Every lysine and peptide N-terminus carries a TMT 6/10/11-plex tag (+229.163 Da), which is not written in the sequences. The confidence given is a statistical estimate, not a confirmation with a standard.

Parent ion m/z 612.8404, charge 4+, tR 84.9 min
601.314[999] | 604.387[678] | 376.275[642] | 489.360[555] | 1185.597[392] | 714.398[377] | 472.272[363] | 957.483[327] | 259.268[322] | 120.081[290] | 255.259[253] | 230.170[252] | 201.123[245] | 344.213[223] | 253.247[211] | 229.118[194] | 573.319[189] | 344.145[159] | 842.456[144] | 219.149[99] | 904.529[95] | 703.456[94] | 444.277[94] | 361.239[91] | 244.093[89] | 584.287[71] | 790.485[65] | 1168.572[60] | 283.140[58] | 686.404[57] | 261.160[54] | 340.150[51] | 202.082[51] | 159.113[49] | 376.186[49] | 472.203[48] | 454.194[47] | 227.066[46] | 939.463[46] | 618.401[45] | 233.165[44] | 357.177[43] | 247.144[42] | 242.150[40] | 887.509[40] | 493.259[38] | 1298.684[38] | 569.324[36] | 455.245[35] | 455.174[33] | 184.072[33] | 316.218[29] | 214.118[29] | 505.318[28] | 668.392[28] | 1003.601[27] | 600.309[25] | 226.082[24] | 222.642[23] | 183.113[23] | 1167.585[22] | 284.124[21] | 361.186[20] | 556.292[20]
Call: NQQ(+0.98)LQDLDLFVNSVDLK
Estimated probability: 50%
Other contenders: NQQ(+0.98)LQDLDIFVNSVDIK, 50%
I/L variants: identical fragment masses.
Neutral mass: 2447.332 Da
Marked peaks under the best match: y1 (376.275) | y2 (489.360) | y3 (604.387) | y4 (703.456) | y5 (790.485) | y6 (904.529) | y7 (1003.601) | b1 (344.213) | b2 (472.272) | b3 (601.314) | b4 (714.398) | b5 (842.456) | b6 (957.483) | b8 (1185.597) | b9 (1298.684) | y6-NH3 (887.509) | b2-NH3 (455.245) | b3-NH3 (584.287) | b8-H2O (1167.585) | b8-NH3 (1168.572) | a1 (316.218) | a2 (444.277) | a3 (573.319) | a4 (686.404) | internal NS-H2O (184.072) | internal DL-CO (201.123) | internal NS (202.082) | internal VN (214.118) | internal FV-CO (219.149) | internal DL (229.118) | internal LF-CO (233.165) | internal LQ (242.150) | internal QD (244.093) | internal FV (247.144) | internal LF (261.160) | internal DLD (344.145) | internal LQD (357.177) | internal FVN (361.186) | internal DLF (376.186) | internal QDLD (472.203) | Imm-F (120.081) | whole tag (230.170)

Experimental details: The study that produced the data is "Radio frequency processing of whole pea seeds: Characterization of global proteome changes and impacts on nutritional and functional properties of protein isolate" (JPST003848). The analysed material came from Lathyrus oleraceus subsp. oleraceus. Conditions of this sample: material: seed protein isolate. Proteolytic enzyme: trypsin. Instrument | Q Exactive.